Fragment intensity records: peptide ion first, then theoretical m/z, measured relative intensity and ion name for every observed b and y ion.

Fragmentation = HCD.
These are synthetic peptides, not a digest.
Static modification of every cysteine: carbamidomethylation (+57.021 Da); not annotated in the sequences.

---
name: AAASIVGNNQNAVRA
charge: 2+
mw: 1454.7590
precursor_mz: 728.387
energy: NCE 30
mz: [143.081, 214.119, 246.156, 301.151, 345.224, 414.235, 416.262, 521.773, 530.305, 658.363, 772.406, 886.449, 943.470, 1042.539, 1155.623, 1242.655, 1313.692]
relInt: [12.0, 13.0, 15.0, 20.0, 6.0, 11.0, 7.0, 3.0, 8.0, 6.0, 8.0, 16.0, 100.0, 72.0, 9.0, 8.0, 3.0]
assignment: ["b2", "b3", "y2", "b4", "y3", "b5", "y4", "y10^2", "y5", "y6", "y7", "y8", "y9", "y10", "y11", "y12", "y13"]

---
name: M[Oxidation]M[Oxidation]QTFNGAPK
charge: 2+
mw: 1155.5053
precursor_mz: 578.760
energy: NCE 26
mz: [147.113, 244.166, 295.078, 315.203, 372.224, 423.137, 486.267, 524.184, 633.336, 671.253, 734.383, 862.442, 913.354]
relInt: [7.0, 100.0, 61.0, 14.0, 36.0, 18.0, 1.0, 16.0, 4.0, 12.0, 9.0, 10.0, 2.0]
assignment: ["y1", "y2", "b2", "y3", "y4", "b3", "y5", "b4", "y6", "b5", "y7", "y8", "b8"]

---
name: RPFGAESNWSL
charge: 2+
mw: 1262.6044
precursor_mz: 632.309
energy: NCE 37
mz: [132.102, 219.134, 254.161, 329.669, 373.185, 401.230, 405.213, 430.206, 458.251, 523.246, 529.288, 658.331, 745.363, 859.406, 1045.485, 1132.517]
relInt: [17.0, 30.0, 6.0, 2.0, 2.0, 4.0, 1.0, 1.0, 3.0, 3.0, 8.0, 21.0, 15.0, 100.0, 10.0, 3.0]
assignment: ["y1", "y2", "b2", "b6^2", "b7^2", "b3", "y3", "b8^2", "b4", "b9^2", "b5", "b6", "b7", "b8", "b9", "b10"]

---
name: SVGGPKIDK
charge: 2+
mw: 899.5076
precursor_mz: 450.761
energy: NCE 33
mz: [147.113, 187.108, 244.129, 262.140, 300.689, 301.151, 329.200, 357.711, 375.224, 407.245, 503.319, 526.298, 600.372, 639.382, 657.393, 714.414, 754.409, 813.483]
relInt: [19.0, 20.0, 4.0, 7.0, 3.0, 2.0, 4.0, 24.0, 5.0, 13.0, 2.0, 3.0, 11.0, 5.0, 9.0, 100.0, 9.0, 2.0]
assignment: ["y1", "b2", "b3", "y2", "y5^2", "b4", "y6^2", "y7^2", "y3", "y8^2", "y4", "b6", "y5", "b7", "y6", "y7", "b8", "y8"]

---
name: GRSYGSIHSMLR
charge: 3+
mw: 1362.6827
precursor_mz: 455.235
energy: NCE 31
mz: [175.119, 214.130, 288.203, 301.162, 304.643, 322.171, 378.713, 419.243, 422.229, 429.714, 450.740, 464.225, 473.230, 506.276, 521.247, 532.271, 538.751, 575.787, 595.293, 608.279, 643.334, 721.363, 756.419, 900.472]
relInt: [14.0, 2.0, 4.0, 1.0, 2.0, 57.0, 3.0, 15.0, 1.0, 14.0, 3.0, 7.0, 11.0, 100.0, 6.0, 2.0, 3.0, 4.0, 2.0, 44.0, 37.0, 45.0, 1.0, 1.0]
assignment: ["y1", "b2", "y2", "b3", "b6^2", "y5^2", "y6^2", "y3", "y7^2", "b8^2", "y8^2", "b4", "b9^2", "y4", "b5", "y9^2", "b10^2", "y10^2", "b11^2", "b6", "y5", "b7", "y6", "y8"]

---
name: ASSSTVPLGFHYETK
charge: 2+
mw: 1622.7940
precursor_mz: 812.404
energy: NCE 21
mz: [147.113, 248.160, 377.203, 434.188, 533.257, 540.266, 546.280, 595.814, 646.338, 677.325, 689.854, 733.370, 776.886, 824.394, 881.415, 994.499, 1084.542, 1091.552, 1190.620, 1291.668, 1376.648]
relInt: [2.0, 5.0, 2.0, 5.0, 19.0, 3.0, 4.0, 1.0, 2.0, 5.0, 4.0, 7.0, 2.0, 2.0, 5.0, 1.0, 2.0, 100.0, 7.0, 3.0, 3.0]
assignment: ["y1", "y2", "y3", "b5", "b6", "y4", "y9^2", "y10^2", "y11^2", "y5", "y12^2", "y13^2", "y14^2", "y6", "y7", "y8", "b11", "y9", "y10", "y11", "b13"]

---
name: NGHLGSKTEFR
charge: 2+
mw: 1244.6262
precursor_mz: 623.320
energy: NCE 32
mz: [175.119, 309.131, 322.187, 422.215, 451.230, 469.259, 479.236, 537.788, 552.278, 566.299, 680.373, 767.405, 795.411, 824.426, 924.453, 937.510]
relInt: [19.0, 63.8, 32.8, 15.5, 3.4, 8.6, 1.7, 46.6, 10.3, 13.8, 6.9, 10.3, 3.4, 100.0, 6.9, 67.2]
assignment: ["y1", "b3", "y2", "b4", "y3", "y8^2", "b5", "y9^2", "y4", "y10^2", "y5", "y6", "b8", "y7", "b9", "y8"]

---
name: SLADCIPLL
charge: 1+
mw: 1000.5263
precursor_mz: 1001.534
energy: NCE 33
mz: [201.123, 245.186, 272.160, 342.239, 387.187, 455.323, 547.218, 660.302, 757.355, 870.439]
relInt: [35.0, 15.0, 22.0, 100.0, 49.0, 15.0, 57.0, 21.0, 4.0, 2.0]
assignment: ["b2", "y2", "b3", "y3", "b4", "y4", "b5", "b6", "b7", "b8"]

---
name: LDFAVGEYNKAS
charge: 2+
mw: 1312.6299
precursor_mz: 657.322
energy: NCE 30
mz: [106.050, 177.087, 229.118, 305.182, 376.187, 419.225, 434.214, 447.224, 543.267, 546.292, 582.288, 711.331, 732.356, 768.352, 867.421, 895.420, 938.458, 1009.463, 1085.526, 1200.553]
relInt: [6.0, 7.0, 45.0, 18.0, 67.0, 28.0, 8.0, 56.0, 1.0, 15.0, 20.0, 8.0, 5.0, 100.0, 51.0, 2.0, 26.0, 2.0, 13.0, 11.0]
assignment: ["y1", "y2", "b2", "y3", "b3", "y4", "y8^2", "b4", "y10^2", "b5", "y5", "y6", "b7", "y7", "y8", "b8", "y9", "b9", "y10", "y11"]

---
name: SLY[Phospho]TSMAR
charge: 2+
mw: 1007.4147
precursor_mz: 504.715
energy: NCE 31
mz: [175.119, 201.123, 246.156, 377.197, 444.153, 461.199, 464.229, 565.276, 808.306, 921.390]
relInt: [9.0, 18.0, 5.0, 5.0, 9.0, 13.0, 16.0, 40.0, 100.0, 2.0]
assignment: ["y1", "b2", "y2", "y3", "b3", "y7^2", "y4", "y5", "y6", "y7"]

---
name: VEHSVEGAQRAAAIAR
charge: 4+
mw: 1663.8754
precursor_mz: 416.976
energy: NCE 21
mz: [175.119, 180.124, 215.642, 246.156, 276.642, 309.854, 328.861, 341.164, 359.240, 364.730, 366.177, 369.674, 371.876, 388.863, 412.542, 428.759, 430.277, 453.209, 464.278, 479.595, 492.789, 501.314, 522.610, 552.278, 557.310, 582.791, 606.844, 618.310, 650.360, 653.829, 681.320, 738.342]
relInt: [1.0, 2.0, 2.0, 8.0, 4.0, 2.0, 3.0, 11.0, 7.0, 4.0, 3.0, 2.0, 1.0, 2.0, 3.0, 24.0, 9.0, 8.0, 12.0, 6.0, 100.0, 2.0, 28.0, 8.0, 45.0, 3.0, 2.0, 6.0, 5.0, 7.0, 4.0, 3.0]
assignment: ["y1", "y3^2", "y4^2", "y2", "b5^2", "y9^3", "y10^3", "b6^2", "y3", "y7^2", "b3", "b7^2", "y11^3", "b11^3", "b12^3", "y8^2", "y4", "b4", "y9^2", "y14^3", "y10^2", "y5", "y15^3", "b5", "y11^2", "b11^2", "y12^2", "b12^2", "y13^2", "b13^2", "b6", "b7"]

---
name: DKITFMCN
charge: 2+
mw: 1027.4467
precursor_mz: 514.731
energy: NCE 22
mz: [133.061, 244.129, 293.091, 357.213, 368.689, 424.132, 448.704, 458.261, 571.200, 605.329, 672.248, 736.370, 785.332, 896.400]
relInt: [54.0, 25.0, 100.0, 23.0, 5.0, 48.0, 7.0, 50.0, 43.0, 38.0, 18.0, 56.0, 21.0, 42.0]
assignment: ["y1", "b2", "y2", "b3", "b6^2", "y3", "b7^2", "b4", "y4", "b5", "y5", "b6", "y6", "b7"]

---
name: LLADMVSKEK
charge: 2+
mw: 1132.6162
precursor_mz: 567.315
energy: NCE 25
mz: [147.113, 227.175, 276.155, 298.213, 404.250, 413.239, 418.713, 454.231, 491.282, 510.773, 544.280, 590.351, 643.348, 721.391, 730.380, 836.418, 907.455, 987.518, 1020.539]
relInt: [5.0, 43.0, 3.0, 9.0, 2.0, 7.0, 2.0, 28.0, 11.0, 28.0, 3.0, 9.0, 3.0, 12.0, 1.0, 21.0, 100.0, 5.0, 8.0]
assignment: ["y1", "b2", "y2", "b3", "y3", "b4", "y7^2", "y8^2", "y4", "y9^2", "b5", "y5", "b6", "y6", "b7", "y7", "y8", "b9", "y9"]